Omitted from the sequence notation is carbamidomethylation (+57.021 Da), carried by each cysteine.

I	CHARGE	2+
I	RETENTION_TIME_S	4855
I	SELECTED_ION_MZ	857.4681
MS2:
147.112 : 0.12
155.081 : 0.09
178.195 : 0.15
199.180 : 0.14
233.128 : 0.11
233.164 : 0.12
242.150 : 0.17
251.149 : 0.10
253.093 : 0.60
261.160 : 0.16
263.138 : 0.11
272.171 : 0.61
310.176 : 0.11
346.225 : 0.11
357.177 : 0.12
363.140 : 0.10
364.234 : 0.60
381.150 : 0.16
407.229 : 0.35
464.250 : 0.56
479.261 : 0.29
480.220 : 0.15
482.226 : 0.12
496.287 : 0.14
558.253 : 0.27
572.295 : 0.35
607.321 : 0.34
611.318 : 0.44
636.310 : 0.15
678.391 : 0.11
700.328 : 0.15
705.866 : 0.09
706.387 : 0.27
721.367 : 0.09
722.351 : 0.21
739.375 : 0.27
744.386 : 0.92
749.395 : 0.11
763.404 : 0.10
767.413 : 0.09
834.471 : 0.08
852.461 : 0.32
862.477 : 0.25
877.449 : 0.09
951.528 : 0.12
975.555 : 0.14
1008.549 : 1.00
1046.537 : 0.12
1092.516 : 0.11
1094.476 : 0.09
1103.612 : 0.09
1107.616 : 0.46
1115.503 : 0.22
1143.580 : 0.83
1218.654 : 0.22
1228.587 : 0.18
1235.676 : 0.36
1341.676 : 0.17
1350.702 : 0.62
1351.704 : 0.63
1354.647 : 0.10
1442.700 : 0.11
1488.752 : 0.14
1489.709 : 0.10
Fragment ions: 147.112 y1 +K | 310.176 y2 +Y | 407.229 y3 +P | 464.250 y4 +G | 611.318 y5 +F | 739.375 y6 +Q | 852.461 y7 +I | 951.528 y8 +V | 1008.549 y9 +G | 1107.616 y10 +V | 1235.676 y11 +Q | 1350.702 y12 +D | 744.386 y13^2 +H | 364.234 b3 +LLH | 479.261 b4 +D | 607.321 b5 +Q | 706.387 b6 +V | 763.404 b7 +G | 862.477 b8 +V | 975.555 b9 +I | 1103.612 b10 +Q | 722.351 y6-NH3 | 1218.654 y11-NH3 | 346.225 b3-H2O | 199.180 a2 | 678.391 a6 | 155.081 int. GP | 242.150 int. IQ | 251.149 int. LH | 253.093 int. HD | 381.150 int. HDQ | 480.220 int. HDQV | 1351.704 y12 isotope
First choice: LLHDQVGVIQFGPYK (confident, 99%)
Modifications: none
Elemental formula: C81H124N20O21
Calculated monoisotopic mass: 1712.9250 Da
Backbone bonds with an ion: 13 of 14
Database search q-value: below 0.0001
Protein's organism: Homo sapiens
Observed mass: 1712.922 Da

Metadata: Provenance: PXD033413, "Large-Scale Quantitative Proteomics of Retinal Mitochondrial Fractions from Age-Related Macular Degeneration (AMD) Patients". Sample: Homo sapiens. Conditions of this sample: material: retinal pigment epithelium, organelle-enriched fraction; clinical group: early AMD (Minnesota Grading System stage 2). Digestion: trypsin. Data acquired on Orbitrap Fusion Lumos.